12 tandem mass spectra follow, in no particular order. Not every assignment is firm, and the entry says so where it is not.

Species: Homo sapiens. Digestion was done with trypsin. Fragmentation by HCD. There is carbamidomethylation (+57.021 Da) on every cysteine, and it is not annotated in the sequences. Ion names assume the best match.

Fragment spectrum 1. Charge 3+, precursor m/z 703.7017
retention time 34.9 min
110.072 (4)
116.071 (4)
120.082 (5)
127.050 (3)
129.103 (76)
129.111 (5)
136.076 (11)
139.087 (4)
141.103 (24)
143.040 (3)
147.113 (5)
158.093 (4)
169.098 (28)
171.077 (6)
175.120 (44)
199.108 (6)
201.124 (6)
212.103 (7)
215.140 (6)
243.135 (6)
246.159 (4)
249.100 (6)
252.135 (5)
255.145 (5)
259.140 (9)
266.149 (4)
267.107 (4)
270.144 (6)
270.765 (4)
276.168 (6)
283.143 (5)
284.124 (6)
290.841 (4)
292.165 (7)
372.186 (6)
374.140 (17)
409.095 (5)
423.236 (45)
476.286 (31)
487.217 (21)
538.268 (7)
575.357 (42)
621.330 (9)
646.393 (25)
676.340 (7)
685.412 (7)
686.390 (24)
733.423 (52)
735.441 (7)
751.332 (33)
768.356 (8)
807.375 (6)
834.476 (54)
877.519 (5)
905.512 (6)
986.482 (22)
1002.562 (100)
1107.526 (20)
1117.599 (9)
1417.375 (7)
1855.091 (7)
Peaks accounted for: 175.120 -> y1+ +R, 276.168 -> y2+ +T, 476.286 -> y4+ +TV, 575.357 -> y5+ +V, 646.393 -> y6+ +A, 733.423 -> y7+ +S, 834.476 -> y8+ +T, 905.512 -> y9+ +A, 1002.562 -> y10+ +P, 1117.599 -> y11+ +D, 372.186 -> b4+, 487.217 -> b5+ +N[Deamidated], 751.332 -> b7+ +TY, 1107.526 -> b10+ +KLD, 158.093 -> y1-NH3+, 259.140 -> y2-NH3+, 169.098 -> b2-NH3+, 283.143 -> b3-H2O+, 284.124 -> b3-NH3+, 201.124 -> internal VT, 252.135 -> internal PAT-H2O, 270.144 -> internal PAT, 292.165 -> internal YK, 136.076 -> immonium Y
Candidates, best first:
* KGDAN[Deamidated]TYKLDPATSAVTVTR [secure]
PTMs: deamidation on N5
Calculated monoisotopic mass: 2108.0750 Da
Bond coverage: 13 of 19

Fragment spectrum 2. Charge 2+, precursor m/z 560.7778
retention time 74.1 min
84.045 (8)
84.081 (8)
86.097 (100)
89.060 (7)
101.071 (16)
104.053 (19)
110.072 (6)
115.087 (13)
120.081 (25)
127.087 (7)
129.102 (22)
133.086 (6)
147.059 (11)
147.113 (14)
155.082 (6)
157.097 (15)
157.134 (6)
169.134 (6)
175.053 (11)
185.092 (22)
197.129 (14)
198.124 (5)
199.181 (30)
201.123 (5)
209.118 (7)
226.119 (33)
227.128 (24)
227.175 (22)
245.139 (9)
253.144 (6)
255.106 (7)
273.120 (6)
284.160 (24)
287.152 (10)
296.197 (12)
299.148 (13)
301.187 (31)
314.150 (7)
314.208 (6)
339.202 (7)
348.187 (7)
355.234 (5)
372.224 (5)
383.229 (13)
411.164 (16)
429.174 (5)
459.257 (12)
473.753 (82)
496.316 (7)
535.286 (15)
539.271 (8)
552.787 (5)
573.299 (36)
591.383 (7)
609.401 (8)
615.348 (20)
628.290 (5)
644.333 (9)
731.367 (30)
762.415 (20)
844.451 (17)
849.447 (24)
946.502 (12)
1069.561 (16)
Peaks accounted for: 147.113 -> y1+ +K, 301.187 -> y3+ +PG, 372.224 -> y4+ +A, 459.257 -> y5+ +S, 615.348 -> y7+ +GV, 762.415 -> y8+ +F, 849.447 -> y9+ +S, 946.502 -> y10+ +P, 473.753 -> y10++, 175.053 -> b1+ +[Carbamyl]-M, 129.102 -> y1-H2O+, 284.160 -> y3-NH3+, 147.059 -> a1+, 226.119 -> internal APG, 84.081 -> immonium K-NH3, 104.053 -> immonium M, 120.081 -> immonium F
Candidates, best first:
* [Carbamyl]-MPSFGVSAPGK [secure]
PTMs: carbamylation on the N-terminus
Calculated monoisotopic mass: 1119.5383 Da
Bond coverage: 8 of 10

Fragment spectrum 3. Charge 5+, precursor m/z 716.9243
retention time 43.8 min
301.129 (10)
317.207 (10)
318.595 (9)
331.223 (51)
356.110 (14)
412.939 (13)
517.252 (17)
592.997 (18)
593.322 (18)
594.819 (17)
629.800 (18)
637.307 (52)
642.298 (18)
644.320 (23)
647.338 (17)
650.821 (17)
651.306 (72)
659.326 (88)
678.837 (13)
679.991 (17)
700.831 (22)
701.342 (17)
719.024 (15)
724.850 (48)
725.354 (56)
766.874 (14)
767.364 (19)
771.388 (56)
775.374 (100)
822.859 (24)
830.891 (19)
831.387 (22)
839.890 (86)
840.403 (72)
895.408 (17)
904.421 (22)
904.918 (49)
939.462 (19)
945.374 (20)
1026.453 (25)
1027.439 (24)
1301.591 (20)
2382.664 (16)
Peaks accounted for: 331.223 -> y2+ +RR, 594.819 -> y9++, 659.326 -> y10++ +E, 724.850 -> y11++ +M, 775.374 -> y12++ +T, 517.252 -> y12+++, 839.890 -> y13++ +E, 904.421 -> y14++ +E, 1026.453 -> y16++ +DE, 831.387 -> b6+, 1301.591 -> b11+, 651.306 -> b11++, 700.831 -> b12++ +V, 822.859 -> b14++ +ED, 650.821 -> y10-NH3++, 766.874 -> y12-NH3++, 830.891 -> y13-H2O++, 895.408 -> y14-H2O++, 642.298 -> b11-H2O++, 725.354 -> y11++ iso1
Candidates, best first:
* WTHDKYQGDGIVEDEEETMENNEEKKDRR [probable]
PTMs: none
Calculated monoisotopic mass: 3579.5808 Da
Bond coverage: 12 of 28

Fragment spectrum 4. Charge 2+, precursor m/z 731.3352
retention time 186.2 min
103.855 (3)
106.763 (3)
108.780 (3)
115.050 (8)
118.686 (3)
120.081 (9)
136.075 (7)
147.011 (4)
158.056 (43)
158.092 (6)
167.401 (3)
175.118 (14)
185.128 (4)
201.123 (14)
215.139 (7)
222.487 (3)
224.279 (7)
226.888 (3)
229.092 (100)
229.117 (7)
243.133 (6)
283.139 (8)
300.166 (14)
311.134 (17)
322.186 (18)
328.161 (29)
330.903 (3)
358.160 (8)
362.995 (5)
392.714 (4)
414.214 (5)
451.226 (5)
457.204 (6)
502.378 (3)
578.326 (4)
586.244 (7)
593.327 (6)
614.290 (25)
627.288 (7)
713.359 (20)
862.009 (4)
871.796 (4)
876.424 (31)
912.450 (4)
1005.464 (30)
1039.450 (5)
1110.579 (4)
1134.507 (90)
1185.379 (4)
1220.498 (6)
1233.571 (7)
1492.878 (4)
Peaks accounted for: 175.118 -> y1+ +R, 322.186 -> y2+ +F, 451.226 -> y3+ +E, 614.290 -> y4+ +Y, 713.359 -> y5+ +V, 876.424 -> y6+ +Y, 1005.464 -> y7+ +E, 1134.507 -> y8+ +E, 1233.571 -> y9+ +V, 158.056 -> b1+ +[Carbamyl]-N, 229.092 -> b2+ +A, 328.161 -> b3+ +V, 457.204 -> b4+ +E, 586.244 -> b5+ +E, 158.092 -> y1-NH3+, 311.134 -> b3-NH3+, 300.166 -> a3+, 201.123 -> internal VE-CO, 229.117 -> internal VE, 358.160 -> internal VEE, 120.081 -> immonium F, 136.075 -> immonium Y
Candidates, best first:
* [Carbamyl]-NAVEEYVYEFR [secure]
PTMs: carbamylation on the N-terminus
Calculated monoisotopic mass: 1460.6572 Da
Bond coverage: 10 of 10

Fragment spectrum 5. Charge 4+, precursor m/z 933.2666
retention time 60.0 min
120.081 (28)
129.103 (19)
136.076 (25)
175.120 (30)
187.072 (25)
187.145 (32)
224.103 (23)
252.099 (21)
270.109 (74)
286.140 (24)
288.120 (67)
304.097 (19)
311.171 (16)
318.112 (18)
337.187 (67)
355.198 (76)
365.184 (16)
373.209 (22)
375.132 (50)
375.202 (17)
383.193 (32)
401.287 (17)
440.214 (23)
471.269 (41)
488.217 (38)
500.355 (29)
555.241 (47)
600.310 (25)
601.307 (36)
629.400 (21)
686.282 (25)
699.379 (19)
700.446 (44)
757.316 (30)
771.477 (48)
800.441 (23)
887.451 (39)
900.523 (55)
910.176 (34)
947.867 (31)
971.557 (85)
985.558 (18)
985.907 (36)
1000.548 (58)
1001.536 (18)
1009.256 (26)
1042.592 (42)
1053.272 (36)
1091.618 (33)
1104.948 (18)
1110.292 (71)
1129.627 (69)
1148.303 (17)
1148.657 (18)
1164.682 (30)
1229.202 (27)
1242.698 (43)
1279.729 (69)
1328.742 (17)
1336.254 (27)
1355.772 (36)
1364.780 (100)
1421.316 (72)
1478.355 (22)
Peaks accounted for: 175.120 -> y1+ +R, 401.287 -> y3+ +IL, 500.355 -> y4+ +V, 629.400 -> y5+ +E, 700.446 -> y6+ +A, 771.477 -> y7+ +A, 900.523 -> y8+ +E, 971.557 -> y9+ +A, 1042.592 -> y10+ +A, 1129.627 -> y11+ +S, 1242.698 -> y12+ +L, 1355.772 -> y13+ +L, 1164.682 -> y21++, 1229.202 -> y22++ +E, 1279.729 -> y23++ +T, 1336.254 -> y24++ +I, 1364.780 -> y25++ +G, 910.176 -> y25+++, 1421.316 -> y26++ +L, 947.867 -> y26+++, 985.558 -> y27+++ +I, 1009.256 -> y28+++ +A, 1110.292 -> y31+++ +GDM, 187.072 -> b2+ +EG, 288.120 -> b3+ +T, 270.109 -> b3-H2O+, 383.193 -> b4-H2O+, 440.214 -> b5-H2O+, 555.241 -> b6-H2O+, 686.282 -> b7-H2O+, 757.316 -> b8-H2O+, 286.140 -> internal IGD, 304.097 -> internal GDM, 318.112 -> internal DMA, 375.132 -> internal GDMA, 375.202 -> internal FQV, 120.081 -> immonium F
Candidates, best first:
* EGTIGDMAILGITESFQVKRQVLLSAAEAAEVILR isolated at M+1 [probable]
PTMs: none
Calculated monoisotopic mass: 3728.0182 Da
Bond coverage: 23 of 34

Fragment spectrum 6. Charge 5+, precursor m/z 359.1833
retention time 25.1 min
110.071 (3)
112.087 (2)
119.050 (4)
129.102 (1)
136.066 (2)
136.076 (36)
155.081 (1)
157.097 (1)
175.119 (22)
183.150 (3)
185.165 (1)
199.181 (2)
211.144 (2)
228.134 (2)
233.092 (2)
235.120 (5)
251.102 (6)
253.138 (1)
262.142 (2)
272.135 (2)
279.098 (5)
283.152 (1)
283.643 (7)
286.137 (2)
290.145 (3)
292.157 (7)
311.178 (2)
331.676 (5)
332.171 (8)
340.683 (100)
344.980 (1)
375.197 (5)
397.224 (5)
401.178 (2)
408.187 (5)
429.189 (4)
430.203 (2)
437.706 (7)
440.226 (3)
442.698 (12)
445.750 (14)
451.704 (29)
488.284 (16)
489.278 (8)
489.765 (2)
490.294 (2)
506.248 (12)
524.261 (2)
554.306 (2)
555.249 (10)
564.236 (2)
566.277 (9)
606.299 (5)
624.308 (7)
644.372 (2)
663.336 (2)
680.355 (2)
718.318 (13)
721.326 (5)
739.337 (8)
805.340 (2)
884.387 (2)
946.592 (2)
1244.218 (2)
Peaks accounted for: 175.119 -> y1+ +R, 290.145 -> y2+ +D, 292.157 -> y4++ +HR, 680.355 -> y5+ +P, 340.683 -> y5++, 397.224 -> y6++ +L, 445.750 -> y7++ +P, 279.098 -> b2+ +YD, 564.236 -> b4+ +ER, 718.318 -> b6+ +PG, 408.187 -> b7++ +P, 451.704 -> b8++ +S, 272.135 -> y2-H2O+, 566.277 -> y4-NH3+, 283.152 -> y4-H2O++, 283.643 -> y4-NH3++, 663.336 -> y5-NH3+, 331.676 -> y5-H2O++, 332.171 -> y5-NH3++, 884.387 -> b8-H2O+, 442.698 -> b8-H2O++, 251.102 -> a2+, 155.081 -> internal PG, 183.150 -> internal PL-CO, 211.144 -> internal PL, 235.120 -> internal PH, 401.178 -> internal DER, 440.226 -> internal ERPG, 506.248 -> internal PHRD, 110.071 -> immonium H, 112.087 -> immonium R-NH3, 136.076 -> immonium Y
Candidates, best first:
* YDERPGPSPLPHRDR [secure]
PTMs: none
Calculated monoisotopic mass: 1790.8812 Da
Bond coverage: 10 of 14

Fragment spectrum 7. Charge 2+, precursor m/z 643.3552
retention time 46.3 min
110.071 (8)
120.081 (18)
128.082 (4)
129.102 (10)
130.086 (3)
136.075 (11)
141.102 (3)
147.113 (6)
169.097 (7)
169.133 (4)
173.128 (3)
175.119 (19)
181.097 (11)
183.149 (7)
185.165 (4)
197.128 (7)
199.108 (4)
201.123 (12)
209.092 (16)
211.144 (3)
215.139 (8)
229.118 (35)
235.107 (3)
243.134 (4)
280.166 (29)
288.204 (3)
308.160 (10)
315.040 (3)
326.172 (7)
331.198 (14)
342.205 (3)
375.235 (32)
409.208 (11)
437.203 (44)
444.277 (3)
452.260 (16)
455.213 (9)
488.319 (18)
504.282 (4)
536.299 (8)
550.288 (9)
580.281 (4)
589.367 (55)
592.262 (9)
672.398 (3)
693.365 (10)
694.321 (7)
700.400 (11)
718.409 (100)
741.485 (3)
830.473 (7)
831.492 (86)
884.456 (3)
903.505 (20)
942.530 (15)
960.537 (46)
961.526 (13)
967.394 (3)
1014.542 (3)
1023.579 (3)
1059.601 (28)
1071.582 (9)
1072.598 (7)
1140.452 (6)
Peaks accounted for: 175.119 -> y1+ +R, 288.204 -> y2+ +I, 375.235 -> y3+ +S, 488.319 -> y4+ +L, 589.367 -> y5+ +T, 718.409 -> y6+ +E, 831.492 -> y7+ +L, 960.537 -> y8+ +Q[Deamidated], 1059.601 -> y9+ +V, 326.172 -> b3+ +EPV, 455.213 -> b4+ +Q[Deamidated], 700.400 -> y6-H2O+, 942.530 -> y8-H2O+, 209.092 -> b2-H2O+, 308.160 -> b3-H2O+, 437.203 -> b4-H2O+, 550.288 -> b5-H2O+, 199.108 -> a2+, 169.133 -> internal PV-CO, 173.128 -> internal LS-CO, 197.128 -> internal PV, 201.123 -> internal LS, 215.139 -> internal TL, 229.118 -> internal VQ[Deamidated], 243.134 -> internal Q[Deamidated]L, 342.205 -> internal VQ[Deamidated]L
Candidates, best first:
* EPVQ[Deamidated]LETLSIR [secure]
PTMs: deamidation on Q4
Calculated monoisotopic mass: 1284.6925 Da
Bond coverage: 9 of 10

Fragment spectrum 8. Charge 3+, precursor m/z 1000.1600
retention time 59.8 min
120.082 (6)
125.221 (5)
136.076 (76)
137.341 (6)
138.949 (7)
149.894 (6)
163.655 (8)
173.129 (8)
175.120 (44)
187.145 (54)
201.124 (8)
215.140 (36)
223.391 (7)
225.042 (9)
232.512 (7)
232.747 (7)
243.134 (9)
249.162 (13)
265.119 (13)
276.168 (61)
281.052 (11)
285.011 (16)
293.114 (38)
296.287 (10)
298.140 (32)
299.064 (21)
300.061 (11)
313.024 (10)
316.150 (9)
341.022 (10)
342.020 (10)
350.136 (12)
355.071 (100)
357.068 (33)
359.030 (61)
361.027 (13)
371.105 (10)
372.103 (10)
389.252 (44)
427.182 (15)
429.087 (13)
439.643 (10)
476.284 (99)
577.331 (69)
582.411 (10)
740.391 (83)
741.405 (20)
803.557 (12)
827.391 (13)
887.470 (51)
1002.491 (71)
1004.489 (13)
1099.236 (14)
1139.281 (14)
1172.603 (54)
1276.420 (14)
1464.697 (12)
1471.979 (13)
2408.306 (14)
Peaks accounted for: 175.120 -> y1+ +R, 276.168 -> y2+ +T, 389.252 -> y3+ +I, 476.284 -> y4+ +S, 577.331 -> y5+ +T, 740.391 -> y6+ +Y, 887.470 -> y7+ +F, 1002.491 -> y8+ +D, 1172.603 -> y10+ +GI, 1464.697 -> y12+ +YE, 215.140 -> b2+ +TL, 187.145 -> a2+, 173.129 -> internal LS-CO, 201.124 -> internal LS, 243.134 -> internal IE, 265.119 -> internal YT, 293.114 -> internal YE, 298.140 -> internal IDS-H2O, 316.150 -> internal IDS, 350.136 -> internal YEG, 120.082 -> immonium F, 136.076 -> immonium Y
Candidates, best first:
* TLSSSTQASIEIDSLYEGIDFYTSITR isolated at M+1 [probable]
PTMs: none
Calculated monoisotopic mass: 2996.4502 Da
Bond coverage: 11 of 26

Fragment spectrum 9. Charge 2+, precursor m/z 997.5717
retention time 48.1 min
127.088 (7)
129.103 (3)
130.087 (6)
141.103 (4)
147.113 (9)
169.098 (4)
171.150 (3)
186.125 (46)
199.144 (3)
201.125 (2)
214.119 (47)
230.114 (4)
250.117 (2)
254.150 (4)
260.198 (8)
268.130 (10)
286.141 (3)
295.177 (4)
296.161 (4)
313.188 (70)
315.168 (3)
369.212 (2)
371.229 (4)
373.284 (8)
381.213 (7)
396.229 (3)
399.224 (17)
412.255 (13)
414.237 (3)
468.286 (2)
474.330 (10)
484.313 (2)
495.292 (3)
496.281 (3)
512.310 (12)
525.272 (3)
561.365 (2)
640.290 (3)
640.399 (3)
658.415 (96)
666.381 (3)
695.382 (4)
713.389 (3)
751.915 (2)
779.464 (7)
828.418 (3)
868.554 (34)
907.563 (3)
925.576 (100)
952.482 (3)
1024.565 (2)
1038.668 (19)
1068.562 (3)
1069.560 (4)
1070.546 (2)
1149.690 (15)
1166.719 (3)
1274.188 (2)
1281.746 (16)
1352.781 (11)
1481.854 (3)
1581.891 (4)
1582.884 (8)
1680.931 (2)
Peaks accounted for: 147.113 -> y1+ +K, 260.198 -> y2+ +I, 373.284 -> y3+ +L, 474.330 -> y4+ +T, 561.365 -> y5+ +S, 658.415 -> y6+ +P, 868.554 -> y8+ +PL, 925.576 -> y9+ +G, 1038.668 -> y10+ +I, 1166.719 -> y11+ +Q, 1281.746 -> y12+ +D, 1352.781 -> y13+ +A, 1582.884 -> y15+ +TQ[Deamidated], 214.119 -> b2+ +NV, 313.188 -> b3+ +V, 412.255 -> b4+ +V, 713.389 -> b7+ +TQ[Deamidated]A, 828.418 -> b8+ +D, 1069.560 -> b10+ +QI, 129.103 -> y1-H2O+, 130.087 -> y1-NH3+, 640.399 -> y6-H2O+, 907.563 -> y9-H2O+, 1149.690 -> y11-NH3+, 295.177 -> b3-H2O+, 296.161 -> b3-NH3+, 495.292 -> b5-H2O+, 496.281 -> b5-NH3+, 695.382 -> b7-H2O+, 186.125 -> a2+, 171.150 -> internal VV-CO, 199.144 -> internal VV, 201.125 -> internal VT, 268.130 -> internal PST-H2O, 286.141 -> internal PST, 399.224 -> internal LPST, 512.310 -> internal PSTLI
Candidates, best first:
* NVVVTQ[Deamidated]ADQIGPLPSTLIK [uncertain]
* NVVVTQADQIGPLPSTLIK isolated at M+1 [outside chance]

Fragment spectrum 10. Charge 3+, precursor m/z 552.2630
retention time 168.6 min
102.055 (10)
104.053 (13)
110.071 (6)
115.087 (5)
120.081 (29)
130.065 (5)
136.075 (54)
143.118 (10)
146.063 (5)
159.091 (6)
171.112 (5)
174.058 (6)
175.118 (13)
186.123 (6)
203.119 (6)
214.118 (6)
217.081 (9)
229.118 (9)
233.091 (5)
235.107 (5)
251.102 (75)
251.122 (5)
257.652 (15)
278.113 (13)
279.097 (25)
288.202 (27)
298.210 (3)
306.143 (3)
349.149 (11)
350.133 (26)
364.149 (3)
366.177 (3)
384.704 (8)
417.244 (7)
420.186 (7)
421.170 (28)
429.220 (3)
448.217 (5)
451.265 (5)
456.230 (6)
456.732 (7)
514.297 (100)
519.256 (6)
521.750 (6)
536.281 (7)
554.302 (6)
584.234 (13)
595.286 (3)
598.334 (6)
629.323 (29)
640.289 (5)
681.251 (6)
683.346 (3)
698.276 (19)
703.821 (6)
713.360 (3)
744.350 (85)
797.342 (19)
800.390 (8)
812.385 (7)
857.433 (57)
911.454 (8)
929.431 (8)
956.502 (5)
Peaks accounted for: 175.118 -> y1+ +R, 288.202 -> y2+ +L, 417.244 -> y3+ +E, 514.297 -> y4+ +P, 257.652 -> y4++, 629.323 -> y5+ +D, 744.350 -> y6+ +D, 857.433 -> y7+ +L, 429.220 -> y7++, 956.502 -> y8+ +V, 279.097 -> b2+ +DY, 350.133 -> b3+ +A, 421.170 -> b4+ +A, 584.234 -> b5+ +Y, 698.276 -> b6+ +N, 797.342 -> b7+ +V, 681.251 -> b6-NH3+, 251.102 -> a2+, 186.123 -> internal NV-CO, 214.118 -> internal NV, 229.118 -> internal LD, 235.107 -> internal YA, 278.113 -> internal YN, 306.143 -> internal YAA, 349.149 -> internal AYN, 420.186 -> internal AAYN, 448.217 -> internal AYNV, 102.055 -> immonium E, 136.075 -> immonium Y
Candidates, best first:
* DYAAYNVLDDPELR isolated at M+1 [probable]
PTMs: none
Calculated monoisotopic mass: 1652.7682 Da
Bond coverage: 12 of 13

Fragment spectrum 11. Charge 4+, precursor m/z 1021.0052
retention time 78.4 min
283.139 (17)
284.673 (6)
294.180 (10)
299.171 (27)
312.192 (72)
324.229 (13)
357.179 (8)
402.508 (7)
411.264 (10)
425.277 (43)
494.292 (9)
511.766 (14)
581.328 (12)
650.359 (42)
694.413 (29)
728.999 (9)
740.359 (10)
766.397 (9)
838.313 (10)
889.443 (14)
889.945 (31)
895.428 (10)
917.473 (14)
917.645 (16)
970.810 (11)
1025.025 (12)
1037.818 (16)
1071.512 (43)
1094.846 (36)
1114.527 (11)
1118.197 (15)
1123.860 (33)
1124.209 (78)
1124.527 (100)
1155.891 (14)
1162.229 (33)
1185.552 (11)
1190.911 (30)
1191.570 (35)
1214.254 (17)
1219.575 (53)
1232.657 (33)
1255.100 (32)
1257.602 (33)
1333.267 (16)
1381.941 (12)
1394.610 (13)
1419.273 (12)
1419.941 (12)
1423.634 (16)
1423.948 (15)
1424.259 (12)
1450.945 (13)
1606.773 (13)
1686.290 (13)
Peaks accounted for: 650.359 -> y5+, 511.766 -> y8++ +KED, 1232.657 -> y10+ +PI, 740.359 -> y12++ +SC, 889.443 -> y15++ +GLQ, 1025.025 -> y17++ +RN[Deamidated], 1094.846 -> y29+++, 1123.860 -> y30+++ +S, 1219.575 -> y33+++ +SSL, 312.192 -> b3+ +TPL, 425.277 -> b4+ +L, 294.180 -> b3-H2O+, 494.292 -> b5-H2O+, 581.328 -> b6-H2O+, 694.413 -> b7-H2O+, 299.171 -> internal GLQ, 324.229 -> internal PLL
Candidates, best first:
* TPLLSSLSATSNNSTVACIDRN[Deamidated]GLQSCPIKEDSFLQR [favoured]
* TPLLSSLSATSNNSTVACIDRNGLQ[Deamidated]SCPIKEDSFLQR [outside chance]

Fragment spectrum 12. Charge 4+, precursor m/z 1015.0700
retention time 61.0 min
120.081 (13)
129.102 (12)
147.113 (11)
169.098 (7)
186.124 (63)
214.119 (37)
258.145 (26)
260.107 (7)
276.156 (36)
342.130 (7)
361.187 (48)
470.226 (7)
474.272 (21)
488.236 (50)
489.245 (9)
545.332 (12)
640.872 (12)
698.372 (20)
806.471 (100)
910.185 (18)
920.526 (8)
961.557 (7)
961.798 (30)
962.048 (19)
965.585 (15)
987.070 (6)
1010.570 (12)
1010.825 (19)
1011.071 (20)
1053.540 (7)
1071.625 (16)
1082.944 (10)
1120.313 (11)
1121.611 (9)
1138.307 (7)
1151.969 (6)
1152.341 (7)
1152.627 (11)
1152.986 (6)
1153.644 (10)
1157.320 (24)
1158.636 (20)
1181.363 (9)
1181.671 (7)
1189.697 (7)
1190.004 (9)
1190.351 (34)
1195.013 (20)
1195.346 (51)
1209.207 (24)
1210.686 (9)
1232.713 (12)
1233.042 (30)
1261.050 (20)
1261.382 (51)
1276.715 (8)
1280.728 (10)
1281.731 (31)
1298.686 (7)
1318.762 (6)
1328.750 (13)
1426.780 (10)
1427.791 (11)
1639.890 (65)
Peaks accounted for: 147.113 -> y1+ +K, 276.156 -> y2+ +E, 488.236 -> y4+ +PD, 698.372 -> y6+ +PL, 1328.750 -> y11+, 1209.207 -> y21++, 806.471 -> y21+++, 1138.307 -> y30+++, 1157.320 -> y31+++ +G, 1195.013 -> y32+++ +I, 1232.713 -> y33+++ +I, 1281.731 -> y34+++ +F, 214.119 -> b2+ +NV, 361.187 -> b3+ +F, 474.272 -> b4+ +I, 1298.686 -> b12+, 1639.890 -> b15+ +IID, 910.185 -> b25+++, 1120.313 -> b30+++, 1190.351 -> b32+++ +PL, 1261.050 -> b34+++ +PD, 129.102 -> y1-H2O+, 258.145 -> y2-H2O+, 470.226 -> y4-H2O+, 186.124 -> a2+, 1010.570 -> parent-NH3++++, 169.098 -> internal PA, 342.130 -> internal PDE, 120.081 -> immonium F, 1010.825 -> parent-NH3++++ iso1, 1011.071 -> parent-NH3++++ iso2, 1195.346 -> y32+++ iso1, 1233.042 -> y33+++ iso1, 1261.382 -> b34+++ iso1
Candidates, best first:
* NVFIIGATNRPDIIDPAILRPGRLDQLIYIPLPDEK isolated at M+1 [favoured]
* NVFIIGATN[Deamidated]RPDIIDPAILRPGRLDQLIYIPLPDEK [outside chance]